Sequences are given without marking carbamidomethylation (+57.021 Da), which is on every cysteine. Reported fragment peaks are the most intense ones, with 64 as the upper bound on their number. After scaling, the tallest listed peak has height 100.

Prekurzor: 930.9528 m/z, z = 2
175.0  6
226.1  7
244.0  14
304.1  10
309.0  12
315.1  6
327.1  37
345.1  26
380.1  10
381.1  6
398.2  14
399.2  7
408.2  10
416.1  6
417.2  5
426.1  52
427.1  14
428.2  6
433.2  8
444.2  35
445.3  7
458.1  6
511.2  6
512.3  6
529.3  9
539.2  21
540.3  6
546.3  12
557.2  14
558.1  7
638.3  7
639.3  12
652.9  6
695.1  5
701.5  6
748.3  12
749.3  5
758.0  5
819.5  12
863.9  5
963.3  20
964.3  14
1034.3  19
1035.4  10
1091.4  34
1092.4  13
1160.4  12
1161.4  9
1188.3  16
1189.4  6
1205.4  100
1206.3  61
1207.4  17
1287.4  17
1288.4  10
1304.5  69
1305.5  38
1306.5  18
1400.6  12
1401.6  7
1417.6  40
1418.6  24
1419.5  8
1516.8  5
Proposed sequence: ENTVIVNGAGSASDIEER
Certainty: 99%
Runners-up: none close
Modifications: none; Formula: C75H125N23O32; Precursor error: +2.7 ppm; Matched intensity: 76%; Backbone bonds with an ion: 13 of 17; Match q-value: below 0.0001; Protein: Chaperonin GroEL (groEL, D6GT67); Order taken from the database: E1-N2, G10-S11, S13-I15
Explained peaks: 175.0 [y1] | 226.1 [b2-H2O] | 244.0 [b2] | 304.1 [y2] | 327.1 [b3-H2O] | 345.1 [b3] | 426.1 [b4-H2O] | 433.2 [y3] | 444.2 [b4] | 445.3 [b4 13C] | 529.3 [a5] | 539.2 [b5-H2O] | 546.3 [y4 or y11(2+)] | 557.2 [b5] | 558.1 [b5 13C] | 638.3 [b6-H2O] | 639.3 [b6-NH3] | 652.9 [y13(2+)] | 748.3 [y6] | 749.3 [y6 13C] | 819.5 [y7] | 963.3 [y9] | 964.3 [y9 13C] | 1034.3 [y10] | 1035.4 [y10 13C] | 1091.4 [y11] | 1092.4 [y11 13C] | 1205.4 [y12] | 1206.3 [y12 13C] | 1287.4 [y13-NH3 or a14] | 1304.5 [y13] | 1305.5 [y13 13C] | 1400.6 [a15 or y14-NH3] | 1417.6 [y14] | 1418.6 [y14 13C] | 1516.8 [y15]

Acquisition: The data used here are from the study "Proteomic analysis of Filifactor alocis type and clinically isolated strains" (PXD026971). Sample source (organism): Filifactor alocis. Experimental condition: material: cells; medium: fastidious anaerobe agar; time: 3 days; extract: tryptic digest (PreOmics iST). For digestion, trypsin was used. Spectra from Orbitrap Fusion, fragmentation method HCD. Fragment masses are of low resolution, good to about 0.5 m/z.